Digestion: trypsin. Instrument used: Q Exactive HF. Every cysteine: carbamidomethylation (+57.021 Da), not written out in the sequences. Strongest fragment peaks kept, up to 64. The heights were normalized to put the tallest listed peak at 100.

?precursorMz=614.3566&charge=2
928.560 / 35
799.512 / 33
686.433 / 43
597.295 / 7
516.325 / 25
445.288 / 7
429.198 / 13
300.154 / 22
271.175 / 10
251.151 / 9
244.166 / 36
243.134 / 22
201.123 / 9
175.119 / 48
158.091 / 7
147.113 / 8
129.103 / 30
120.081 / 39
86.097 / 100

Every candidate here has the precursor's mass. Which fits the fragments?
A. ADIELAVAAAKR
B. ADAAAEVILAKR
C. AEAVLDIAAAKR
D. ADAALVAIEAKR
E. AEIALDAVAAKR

A, sequence ADIELAVAAAKR. Number of matched b and y ions: 8 for A, 1 for B, 3 for C, 1 for D and 2 for E.

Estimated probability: 0.99
Peaks accounted for:
* 86.097 = imm L/I
* 158.091 = y_1-NH3
* 175.119 = y_1
* 243.134 = int. IE
* 271.175 = int. AAK
* 300.154 = b_3
* 429.198 = b_4
* 445.288 = y_4
* 516.325 = y_5
* 686.433 = y_7
* 799.512 = y_8
* 928.560 = y_9